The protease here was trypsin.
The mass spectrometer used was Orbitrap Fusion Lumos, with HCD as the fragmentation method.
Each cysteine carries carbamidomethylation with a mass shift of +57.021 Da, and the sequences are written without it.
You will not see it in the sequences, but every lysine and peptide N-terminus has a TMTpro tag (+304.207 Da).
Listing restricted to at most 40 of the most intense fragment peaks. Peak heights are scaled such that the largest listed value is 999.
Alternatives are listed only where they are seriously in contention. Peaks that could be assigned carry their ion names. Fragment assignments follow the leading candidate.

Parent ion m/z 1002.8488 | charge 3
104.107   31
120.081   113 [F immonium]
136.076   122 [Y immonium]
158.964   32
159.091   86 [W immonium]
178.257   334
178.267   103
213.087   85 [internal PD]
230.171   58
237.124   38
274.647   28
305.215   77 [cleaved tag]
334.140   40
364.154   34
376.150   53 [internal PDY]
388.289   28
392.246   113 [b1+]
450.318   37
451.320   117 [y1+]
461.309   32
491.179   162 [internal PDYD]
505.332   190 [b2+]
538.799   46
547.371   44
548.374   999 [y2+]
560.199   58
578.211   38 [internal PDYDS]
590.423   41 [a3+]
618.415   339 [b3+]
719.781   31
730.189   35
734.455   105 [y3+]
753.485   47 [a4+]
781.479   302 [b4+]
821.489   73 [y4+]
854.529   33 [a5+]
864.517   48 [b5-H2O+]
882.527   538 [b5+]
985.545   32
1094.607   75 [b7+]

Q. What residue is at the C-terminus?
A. Lysine, symbol K.

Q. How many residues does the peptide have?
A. Its length is 20 residues.

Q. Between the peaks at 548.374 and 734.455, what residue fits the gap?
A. The residue matching the gap of 186.081 is tryptophan (W), residue mass 186.079.

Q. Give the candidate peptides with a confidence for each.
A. SLIYTPDYDSFSLDTYSWPK
Posterior probability: 0.99

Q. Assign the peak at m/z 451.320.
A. The signal at m/z 451.320 is annotated y1+: the last residue (K), charge 1+.